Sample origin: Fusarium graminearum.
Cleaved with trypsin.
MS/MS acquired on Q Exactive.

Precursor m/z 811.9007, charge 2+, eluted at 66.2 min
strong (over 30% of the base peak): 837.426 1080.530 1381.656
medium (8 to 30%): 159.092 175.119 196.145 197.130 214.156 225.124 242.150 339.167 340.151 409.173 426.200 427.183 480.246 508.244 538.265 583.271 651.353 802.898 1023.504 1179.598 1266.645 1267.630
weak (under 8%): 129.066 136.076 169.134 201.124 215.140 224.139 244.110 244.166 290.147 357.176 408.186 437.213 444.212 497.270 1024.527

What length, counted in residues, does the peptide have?
A total of 13 residues.

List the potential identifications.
{"QLDSVGWWLTFDR": 0.99}

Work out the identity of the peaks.
imm. W (159.092), y1 (175.119), internal LT-H2O (197.130), a2 (214.156), internal LT (215.140), b2-H2O (224.139), b2-NH3 (225.124), b2 (242.150), internal GW (244.110), y2 (290.147), b3-H2O (339.167), b3-NH3 (340.151), b3 (357.176), b4-H2O (426.200), b4-NH3 (427.183), y3 (437.213), b4 (444.212), y4 (538.265), b6-NH3 (583.271), y5 (651.353), precursor-H2O 2+ (802.898), y6 (837.426), y7 (1023.504), y8 (1080.530), y9 (1179.598), y10 (1266.645), y11 (1381.656)

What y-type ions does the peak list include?
y1, y2, y3, y4, y5, y6, y7, y8, y9, y10 and y11.

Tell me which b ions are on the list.
b2, b3 and b4.